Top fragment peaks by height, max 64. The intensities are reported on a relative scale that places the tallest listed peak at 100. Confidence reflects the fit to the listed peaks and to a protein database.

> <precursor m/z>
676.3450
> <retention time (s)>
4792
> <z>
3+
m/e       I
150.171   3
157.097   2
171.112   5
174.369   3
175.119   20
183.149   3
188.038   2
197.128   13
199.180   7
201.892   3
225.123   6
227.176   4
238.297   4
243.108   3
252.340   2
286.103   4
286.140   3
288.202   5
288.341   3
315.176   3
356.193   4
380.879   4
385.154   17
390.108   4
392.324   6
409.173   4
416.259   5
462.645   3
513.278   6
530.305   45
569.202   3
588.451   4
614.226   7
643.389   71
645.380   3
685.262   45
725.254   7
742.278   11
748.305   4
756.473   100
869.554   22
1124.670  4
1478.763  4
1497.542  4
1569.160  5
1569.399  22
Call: [Gln->pyro-Glu]-QLC[Carbamidomethyl]DNAGLDSTIILNQLR
Estimated probability: 0.99
Formula: C85H143N25O30S; Theoretical neutral mass: 2026.0153 Da; Backbone bonds with an ion: 12 of 17; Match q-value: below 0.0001; Source protein: T-complex protein 1 subunit eta (A0A3Q0KPW4); Residues the ladder does not order: Q1-L2, D4-N5, L8-T11
Peak labels: 171.112 internal GL; 175.119 y1; 197.128 a2; 199.180 internal II-CO; 225.123 b2; 227.176 internal II; 243.108 internal NQ; 286.140 internal GLD; 288.202 y2; 356.193 internal LNQ; 385.154 b3; 390.108 internal C[Carbamidomethyl]DN; 416.259 y3; 513.278 y4-NH3; 530.305 y4; 614.226 b5; 643.389 y5; 685.262 b6; 725.254 b7-NH3; 742.278 b7; 756.473 y6; 869.554 y7

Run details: Sample species: Schistosoma mansoni. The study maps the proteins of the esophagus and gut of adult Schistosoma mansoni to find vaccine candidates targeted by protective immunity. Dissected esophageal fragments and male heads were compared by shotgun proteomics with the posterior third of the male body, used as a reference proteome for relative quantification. Sample conditions: material: esophageal fragment; time: adult, 45 days after mouse infection. Digested with trypsin.